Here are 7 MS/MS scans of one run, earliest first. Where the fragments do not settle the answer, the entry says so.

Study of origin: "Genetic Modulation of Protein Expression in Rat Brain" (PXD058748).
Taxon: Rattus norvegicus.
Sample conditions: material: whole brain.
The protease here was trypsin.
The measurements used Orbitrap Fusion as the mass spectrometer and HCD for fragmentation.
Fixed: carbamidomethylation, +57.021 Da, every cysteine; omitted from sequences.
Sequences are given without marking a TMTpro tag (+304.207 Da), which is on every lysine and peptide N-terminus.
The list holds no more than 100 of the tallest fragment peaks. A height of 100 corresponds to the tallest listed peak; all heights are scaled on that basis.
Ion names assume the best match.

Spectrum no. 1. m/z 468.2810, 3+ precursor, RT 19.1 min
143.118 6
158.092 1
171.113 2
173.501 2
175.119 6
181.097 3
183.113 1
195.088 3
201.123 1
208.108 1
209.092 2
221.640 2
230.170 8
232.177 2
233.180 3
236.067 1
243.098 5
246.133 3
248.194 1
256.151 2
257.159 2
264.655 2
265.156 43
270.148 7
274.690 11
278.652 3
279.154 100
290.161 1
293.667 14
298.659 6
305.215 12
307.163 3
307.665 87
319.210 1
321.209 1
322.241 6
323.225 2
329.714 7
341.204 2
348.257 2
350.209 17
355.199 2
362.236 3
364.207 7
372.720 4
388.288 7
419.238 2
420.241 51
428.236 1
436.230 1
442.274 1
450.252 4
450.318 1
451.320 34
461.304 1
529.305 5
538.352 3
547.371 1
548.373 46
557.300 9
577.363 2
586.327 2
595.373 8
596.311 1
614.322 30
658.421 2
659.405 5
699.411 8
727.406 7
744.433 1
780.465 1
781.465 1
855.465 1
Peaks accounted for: [(451.320, "y1 +K"), (548.373, "y2 +P"), (274.690, "y2^2+"), (420.241, "b1 +D"), (557.300, "b2 +H"), (279.154, "b2^2+"), (614.322, "b3 +G"), (307.665, "b3^2+"), (727.406, "b4 +L"), (364.207, "b4^2+"), (855.465, "b5 +Q"), (428.236, "b5^2+"), (658.421, "y3-H2O"), (659.405, "y3-NH3"), (270.148, "b2-H2O^2+"), (596.311, "b3-H2O"), (298.659, "b3-H2O^2+"), (355.199, "b4-H2O^2+"), (529.305, "a2"), (586.327, "a3"), (699.411, "a4"), (143.118, "internal GL-CO"), (171.113, "internal GL"), (195.088, "internal HG"), (436.230, "internal HGLQ"), (305.215, "tag ion")]
Likeliest peptide: DHGLQPK [0.99]
Bond coverage: 6 of 6
Order taken from the database: none

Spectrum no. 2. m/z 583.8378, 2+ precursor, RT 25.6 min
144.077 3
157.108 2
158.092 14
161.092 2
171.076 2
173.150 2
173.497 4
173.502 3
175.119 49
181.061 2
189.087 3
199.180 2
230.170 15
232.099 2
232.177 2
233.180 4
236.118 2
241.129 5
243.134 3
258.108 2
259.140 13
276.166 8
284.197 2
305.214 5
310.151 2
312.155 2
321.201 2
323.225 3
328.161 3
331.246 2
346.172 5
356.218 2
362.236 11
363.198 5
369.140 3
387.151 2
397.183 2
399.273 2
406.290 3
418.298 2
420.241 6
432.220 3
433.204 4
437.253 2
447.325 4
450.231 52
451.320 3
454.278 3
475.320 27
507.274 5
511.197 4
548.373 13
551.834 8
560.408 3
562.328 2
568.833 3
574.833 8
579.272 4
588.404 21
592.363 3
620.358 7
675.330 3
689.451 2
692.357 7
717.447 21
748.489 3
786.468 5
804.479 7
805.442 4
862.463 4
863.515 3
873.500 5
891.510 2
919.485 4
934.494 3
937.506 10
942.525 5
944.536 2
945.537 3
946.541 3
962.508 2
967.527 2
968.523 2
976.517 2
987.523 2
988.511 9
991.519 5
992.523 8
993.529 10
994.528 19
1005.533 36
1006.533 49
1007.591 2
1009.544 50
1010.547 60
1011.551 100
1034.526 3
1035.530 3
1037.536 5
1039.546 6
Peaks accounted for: [(175.119, "y1 +R"), (276.166, "y2 +T"), (363.198, "y3 +S"), (450.231, "y4 +S"), (579.272, "y5 +E"), (692.357, "y6 +L"), (805.442, "y7 +L"), (362.236, "b1 +G"), (475.320, "b2 +L"), (588.404, "b3 +L"), (717.447, "b4 +E"), (804.479, "b5 +S"), (891.510, "b6 +S"), (157.108, "y1-H2O"), (158.092, "y1-NH3"), (259.140, "y2-NH3"), (346.172, "y3-NH3"), (432.220, "y4-H2O"), (433.204, "y4-NH3"), (675.330, "y6-NH3"), (786.468, "b5-H2O"), (873.500, "b6-H2O"), (447.325, "a2"), (560.408, "a3"), (689.451, "a4"), (863.515, "a6"), (574.833, "p-H2O^2+"), (356.218, "internal LLE"), (305.214, "tag ion")]
Likeliest peptide: GLLESSTR [0.99]
Bond coverage: 7 of 7
Order taken from the database: none

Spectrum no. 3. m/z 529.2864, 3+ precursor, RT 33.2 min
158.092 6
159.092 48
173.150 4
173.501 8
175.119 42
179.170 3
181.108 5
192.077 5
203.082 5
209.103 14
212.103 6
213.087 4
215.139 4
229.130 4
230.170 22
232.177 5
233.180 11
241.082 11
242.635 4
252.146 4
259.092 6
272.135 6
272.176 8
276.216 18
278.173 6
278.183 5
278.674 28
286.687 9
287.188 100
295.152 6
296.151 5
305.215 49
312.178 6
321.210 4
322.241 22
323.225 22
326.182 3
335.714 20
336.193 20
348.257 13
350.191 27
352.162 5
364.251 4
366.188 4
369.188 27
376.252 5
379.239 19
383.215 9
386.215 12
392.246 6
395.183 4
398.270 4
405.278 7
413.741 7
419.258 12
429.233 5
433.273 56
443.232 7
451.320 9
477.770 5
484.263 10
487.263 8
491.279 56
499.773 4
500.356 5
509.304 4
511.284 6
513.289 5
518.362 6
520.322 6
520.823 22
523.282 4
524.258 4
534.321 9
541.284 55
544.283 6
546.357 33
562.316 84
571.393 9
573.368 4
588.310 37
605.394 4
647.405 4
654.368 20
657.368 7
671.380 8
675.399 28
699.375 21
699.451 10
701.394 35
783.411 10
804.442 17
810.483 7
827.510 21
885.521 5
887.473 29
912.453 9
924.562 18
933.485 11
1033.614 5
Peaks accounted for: [(175.119, "y1 +R"), (386.215, "y3 +PN"), (487.263, "y4 +T"), (588.310, "y5 +T"), (701.394, "y6 +I"), (887.473, "y7 +W"), (376.252, "b1 +A"), (491.279, "b2 +D"), (562.316, "b3 +A"), (699.375, "b4 +H"), (350.191, "b4^2+"), (443.232, "b5^2+ +W"), (499.773, "b6^2+ +I"), (158.092, "y1-NH3"), (272.135, "y2-NH3"), (369.188, "y3-NH3"), (348.257, "a1"), (534.321, "a3"), (671.380, "a4"), (523.282, "p-H2O^3+"), (395.183, "internal AHW"), (159.092, "immonium W"), (305.215, "tag ion")]
Likeliest peptide: ADAHWITTPNR [0.99]
Bond coverage: 9 of 10
Order taken from the database: P9-N10

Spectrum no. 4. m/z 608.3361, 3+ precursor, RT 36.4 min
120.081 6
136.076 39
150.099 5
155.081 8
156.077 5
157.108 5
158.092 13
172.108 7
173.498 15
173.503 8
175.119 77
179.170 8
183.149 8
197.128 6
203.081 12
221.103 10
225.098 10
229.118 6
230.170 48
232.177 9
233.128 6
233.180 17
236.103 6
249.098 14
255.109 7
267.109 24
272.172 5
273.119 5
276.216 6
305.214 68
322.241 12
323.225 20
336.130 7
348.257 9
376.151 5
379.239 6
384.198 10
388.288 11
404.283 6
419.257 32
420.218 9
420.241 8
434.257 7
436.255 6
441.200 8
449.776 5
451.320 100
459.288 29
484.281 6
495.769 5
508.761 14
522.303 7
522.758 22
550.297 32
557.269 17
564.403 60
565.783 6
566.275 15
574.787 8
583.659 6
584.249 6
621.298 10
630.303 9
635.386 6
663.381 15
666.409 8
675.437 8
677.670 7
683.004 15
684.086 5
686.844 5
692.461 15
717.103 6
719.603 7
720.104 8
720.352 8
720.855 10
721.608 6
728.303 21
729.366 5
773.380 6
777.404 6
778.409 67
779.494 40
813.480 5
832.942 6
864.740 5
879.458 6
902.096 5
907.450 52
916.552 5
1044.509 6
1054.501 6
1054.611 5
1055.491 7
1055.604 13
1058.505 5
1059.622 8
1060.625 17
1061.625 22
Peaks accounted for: [(451.320, "y1 +K"), (564.403, "y2 +L"), (692.461, "y3 +Q"), (779.494, "y4 +S"), (916.552, "y5 +H"), (419.257, "b1 +N"), (550.297, "b2 +M"), (663.381, "b3 +I"), (778.409, "b4 +D"), (907.450, "b5 +E"), (1044.509, "b6 +H"), (522.758, "b6^2+"), (566.275, "b7^2+ +S"), (630.303, "b8^2+ +Q"), (686.844, "b9^2+ +L"), (675.437, "y3-NH3"), (449.776, "y5-H2O^2+"), (557.269, "b7-H2O^2+"), (621.298, "b8-H2O^2+"), (522.303, "a2"), (635.386, "a3"), (879.458, "a5"), (305.214, "tag ion")]
Likeliest peptide: NMIDEHSQLK [0.99]
Bond coverage: 9 of 9
Order taken from the database: none

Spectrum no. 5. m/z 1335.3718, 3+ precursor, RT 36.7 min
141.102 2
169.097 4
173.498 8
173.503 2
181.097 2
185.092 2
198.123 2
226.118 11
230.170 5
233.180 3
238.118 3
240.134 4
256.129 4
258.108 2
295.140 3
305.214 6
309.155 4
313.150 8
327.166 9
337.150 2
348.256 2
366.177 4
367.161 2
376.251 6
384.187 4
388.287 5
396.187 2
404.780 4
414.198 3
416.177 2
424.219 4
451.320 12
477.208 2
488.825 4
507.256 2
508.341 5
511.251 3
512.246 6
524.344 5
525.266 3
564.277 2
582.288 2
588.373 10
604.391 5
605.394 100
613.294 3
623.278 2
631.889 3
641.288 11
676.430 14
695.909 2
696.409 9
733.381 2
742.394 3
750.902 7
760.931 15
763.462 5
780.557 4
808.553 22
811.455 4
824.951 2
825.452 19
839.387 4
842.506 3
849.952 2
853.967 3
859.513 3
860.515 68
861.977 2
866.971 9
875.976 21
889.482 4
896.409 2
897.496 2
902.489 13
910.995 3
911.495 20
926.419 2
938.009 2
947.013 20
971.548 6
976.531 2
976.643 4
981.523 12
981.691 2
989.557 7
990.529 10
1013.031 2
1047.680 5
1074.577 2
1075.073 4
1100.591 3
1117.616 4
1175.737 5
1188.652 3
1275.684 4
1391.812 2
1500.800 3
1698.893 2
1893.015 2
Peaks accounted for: [(451.320, "y1 +K"), (508.341, "y2 +G"), (605.394, "y3 +P"), (676.430, "y4 +A"), (763.462, "y5 +S"), (860.515, "y6 +P"), (989.557, "y7 +E"), (1117.616, "y8 +Q"), (1188.652, "y9 +A"), (1275.684, "y10 +S"), (1500.800, "y12 +PQ"), (750.902, "y12^2+"), (1698.893, "y14 +PT"), (849.952, "y14^2+"), (1013.031, "y18^2+"), (376.251, "b1 +A"), (808.553, "b2 +K"), (404.780, "b2^2+"), (976.643, "b4 +PA"), (488.825, "b4^2+"), (1047.680, "b5 +A"), (524.344, "b5^2+"), (1175.737, "b6 +Q"), (588.373, "b6^2+"), (631.889, "b7^2+ +S"), (1391.812, "b8 +E"), (696.409, "b8^2+"), (760.931, "b9^2+ +E"), (825.452, "b10^2+ +E"), (875.976, "b11^2+ +T"), (911.495, "b12^2+ +A"), (1893.015, "b13 +A"), (947.013, "b13^2+"), (990.529, "b14^2+ +S"), (1074.577, "b16^2+ +PA"), (842.506, "y6-H2O"), (971.548, "y7-H2O"), (1100.591, "y8-NH3"), (742.394, "y12-NH3^2+"), (866.971, "b11-H2O^2+"), (902.489, "b12-H2O^2+"), (938.009, "b13-H2O^2+"), (981.523, "b14-H2O^2+"), (348.256, "a1"), (780.557, "a2"), (141.102, "internal PA-CO"), (169.097, "internal PA"), (185.092, "internal SP"), (198.123, "internal PQ-CO"), (226.118, "internal PQ"), (238.118, "internal ASP-H2O"), (240.134, "internal PAA"), (256.129, "internal ASP"), (258.108, "internal QE"), (295.140, "internal PQS-H2O"), (309.155, "internal TPQ-H2O"), (313.150, "internal PQS"), (327.166, "internal TPQ"), (384.187, "internal PQSA"), (414.198, "internal TPQS"), (416.177, "internal AQSE"), (424.219, "internal PTPQ"), (511.251, "internal PTPQS"), (512.246, "internal PQSAQ"), (525.266, "internal PAASPT"), (582.288, "internal PTPQSA"), (641.288, "internal PQSAQE"), (305.214, "tag ion"), (1075.073, "b16^2+ isotope")]
Likeliest peptide: AKPAAQSEEETAASPAASPTPQSAQEPSAPGK [0.99]
Bond coverage: 26 of 31
Order taken from the database: P3-A4, P15-A16, A17-S18, P19-T20, P21-Q22

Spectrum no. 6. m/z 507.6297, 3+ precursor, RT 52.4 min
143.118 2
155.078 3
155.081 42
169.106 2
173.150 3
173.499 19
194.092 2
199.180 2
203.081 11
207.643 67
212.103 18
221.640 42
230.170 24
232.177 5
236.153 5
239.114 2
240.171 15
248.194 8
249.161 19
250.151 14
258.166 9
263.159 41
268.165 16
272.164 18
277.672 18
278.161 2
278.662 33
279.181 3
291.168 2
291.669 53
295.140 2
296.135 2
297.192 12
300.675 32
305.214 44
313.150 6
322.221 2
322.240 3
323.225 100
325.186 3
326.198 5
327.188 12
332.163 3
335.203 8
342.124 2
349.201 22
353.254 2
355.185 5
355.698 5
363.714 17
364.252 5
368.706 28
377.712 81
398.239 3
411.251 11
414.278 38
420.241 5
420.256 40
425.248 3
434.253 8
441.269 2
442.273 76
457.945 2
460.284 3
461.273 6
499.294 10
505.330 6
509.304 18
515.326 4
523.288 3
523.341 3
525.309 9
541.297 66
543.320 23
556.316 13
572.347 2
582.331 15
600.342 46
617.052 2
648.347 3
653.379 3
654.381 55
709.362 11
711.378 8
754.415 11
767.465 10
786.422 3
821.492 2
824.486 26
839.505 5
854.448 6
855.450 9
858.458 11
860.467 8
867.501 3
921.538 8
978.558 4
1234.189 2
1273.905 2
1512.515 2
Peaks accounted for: [(921.538, "y5"), (461.273, "y5^2+"), (978.558, "y6 +G"), (442.273, "b1 +H"), (221.640, "b1^2+"), (543.320, "b2 +T"), (272.164, "b2^2+"), (600.342, "b3 +G"), (300.675, "b3^2+"), (525.309, "b2-H2O"), (263.159, "b2-H2O^2+"), (582.331, "b3-H2O"), (291.669, "b3-H2O^2+"), (711.378, "b4-H2O"), (414.278, "a1"), (515.326, "a2"), (572.347, "a3"), (305.214, "tag ion")]
Likeliest peptide: HTGEGQKR [0.80]; or something unlisted [0.20]

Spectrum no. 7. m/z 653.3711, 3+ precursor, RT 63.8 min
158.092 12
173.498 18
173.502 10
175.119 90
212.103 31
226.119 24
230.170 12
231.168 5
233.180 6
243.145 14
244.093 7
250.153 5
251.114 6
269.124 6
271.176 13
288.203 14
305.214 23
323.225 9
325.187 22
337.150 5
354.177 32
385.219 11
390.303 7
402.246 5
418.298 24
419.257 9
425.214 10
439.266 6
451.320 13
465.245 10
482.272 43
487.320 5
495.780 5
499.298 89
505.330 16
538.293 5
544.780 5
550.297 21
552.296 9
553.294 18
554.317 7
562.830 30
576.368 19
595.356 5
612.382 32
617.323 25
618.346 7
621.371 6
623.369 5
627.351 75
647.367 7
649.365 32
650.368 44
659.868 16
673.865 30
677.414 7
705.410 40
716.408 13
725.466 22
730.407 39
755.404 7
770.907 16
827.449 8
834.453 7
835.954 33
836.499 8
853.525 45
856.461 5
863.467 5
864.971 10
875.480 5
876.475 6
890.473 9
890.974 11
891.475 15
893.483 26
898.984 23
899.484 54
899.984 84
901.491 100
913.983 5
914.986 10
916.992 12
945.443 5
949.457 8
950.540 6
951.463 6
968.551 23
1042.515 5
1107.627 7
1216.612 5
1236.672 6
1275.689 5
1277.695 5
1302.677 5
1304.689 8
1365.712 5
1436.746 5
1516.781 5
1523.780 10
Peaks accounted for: [(175.119, "y1 +R"), (288.203, "y2 +L"), (402.246, "y3 +N"), (499.298, "y4 +P"), (250.153, "y4^2+"), (612.382, "y5 +L"), (725.466, "y6 +L"), (853.525, "y7 +Q"), (968.551, "y8 +D"), (562.830, "y9^2+ +R"), (627.351, "y10^2+ +E"), (770.907, "y13^2+ +SAE"), (418.298, "b1 +L"), (505.330, "b2 +S"), (576.368, "b3 +A"), (705.410, "b4 +E"), (834.453, "b5 +E"), (495.780, "b6^2+ +R"), (553.294, "b7^2+ +D"), (617.323, "b8^2+ +Q"), (673.865, "b9^2+ +L"), (730.407, "b10^2+ +L"), (835.954, "b12^2+ +PN"), (158.092, "y1-NH3"), (271.176, "y2-NH3"), (385.219, "y3-NH3"), (482.272, "y4-NH3"), (595.356, "y5-NH3"), (836.499, "y7-NH3"), (950.540, "y8-H2O"), (1107.627, "y9-NH3"), (554.317, "y9-NH3^2+"), (1236.672, "y10-NH3"), (618.346, "y10-H2O^2+"), (1365.712, "y11-NH3"), (1436.746, "y12-NH3"), (1523.780, "y13-NH3"), (487.320, "b2-H2O"), (544.780, "b7-NH3^2+"), (1216.612, "b8-NH3"), (827.449, "b12-NH3^2+"), (390.303, "a1"), (677.414, "a4"), (647.367, "p-H2O^3+"), (212.103, "internal PN"), (244.093, "internal DQ"), (325.187, "internal LPN"), (305.214, "tag ion")]
Likeliest peptide: LSAEERDQLLPNLR [0.99]
Bond coverage: 13 of 13
Order taken from the database: none